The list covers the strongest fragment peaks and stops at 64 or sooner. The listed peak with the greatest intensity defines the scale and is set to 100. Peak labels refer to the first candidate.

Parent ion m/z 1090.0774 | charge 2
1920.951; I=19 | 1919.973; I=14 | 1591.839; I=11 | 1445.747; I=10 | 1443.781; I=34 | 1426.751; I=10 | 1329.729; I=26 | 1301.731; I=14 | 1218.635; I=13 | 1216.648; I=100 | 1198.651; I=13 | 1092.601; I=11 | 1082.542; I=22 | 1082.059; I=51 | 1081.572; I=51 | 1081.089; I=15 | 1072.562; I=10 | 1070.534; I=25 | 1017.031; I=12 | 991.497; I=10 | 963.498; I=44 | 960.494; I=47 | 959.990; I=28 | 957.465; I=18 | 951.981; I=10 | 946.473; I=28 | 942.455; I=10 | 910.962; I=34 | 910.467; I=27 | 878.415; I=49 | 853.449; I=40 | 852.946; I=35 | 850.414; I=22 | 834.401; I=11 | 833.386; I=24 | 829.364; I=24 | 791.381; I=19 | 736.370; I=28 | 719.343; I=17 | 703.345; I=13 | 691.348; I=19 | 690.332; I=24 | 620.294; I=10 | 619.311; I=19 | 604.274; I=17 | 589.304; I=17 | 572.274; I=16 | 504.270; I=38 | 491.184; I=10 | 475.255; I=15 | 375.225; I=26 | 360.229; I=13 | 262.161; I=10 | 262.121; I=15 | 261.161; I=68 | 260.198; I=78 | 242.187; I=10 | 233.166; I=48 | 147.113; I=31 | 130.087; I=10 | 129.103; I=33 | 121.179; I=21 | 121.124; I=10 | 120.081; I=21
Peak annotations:
| m/z | ion |
|---|---|
| 147.11 | y(1) |
| 260.20 | y(2) |
| 375.23 | y(3) |
| 504.27 | y(4) |
| 690.33 | y(6) |
| 791.38 | y(7) |
| 878.42 | y(8) |
| 991.50 | y(9) |
| 1216.65 | y(11) |
| 1329.73 | y(12) |
| 1443.78 | y(13) |
| 852.95 | y(15)^2 |
| 910.47 | y(16)^2 |
| 959.99 | y(17)^2 |
| 261.16 | b(2) |
| 360.23 | b(3) |
| 475.26 | b(4) |
| 589.30 | b(5) |
| 736.37 | b(6) |
| 850.41 | b(7) |
| 963.50 | b(8) |
| 1301.73 | b(11) |
| 129.10 | y(1)-H2O |
| 130.09 | y(1)-NH3 |
| 242.19 | y(2)-H2O |
| 1070.53 | y(10)-H2O |
| 1426.75 | y(13)-NH3 |
| 572.27 | b(5)-NH3 |
| 719.34 | b(6)-NH3 |
| 833.39 | b(7)-NH3 |
| 946.47 | b(8)-NH3 |
| 233.17 | a(2) |
| 262.12 | int. NF |
| 120.08 | imm F |
| 853.45 | y(15)^2 M+1 |
| 910.96 | y(16)^2 M+1 |
| 960.49 | y(17)^2 M+1 |
Call: FLVDNFNIKPISTADEDLK, probability 98%
Precursor error: +8.9 ppm | Bond coverage: 15 of 18 | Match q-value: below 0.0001 | Taxon: Nitratidesulfovibrio vulgaris

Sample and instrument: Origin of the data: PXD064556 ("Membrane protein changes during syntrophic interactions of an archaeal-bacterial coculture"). The study's record names Nitratidesulfovibrio vulgaris str. Hildenborough and Methanococcus maripaludis S2. Sample conditions: material: whole cells; medium: CCMA medium, anaerobic, 37 °C; time: stationary phase. The digesting enzyme was trypsin. Run on Orbitrap Exploris 480, fragmented with HCD.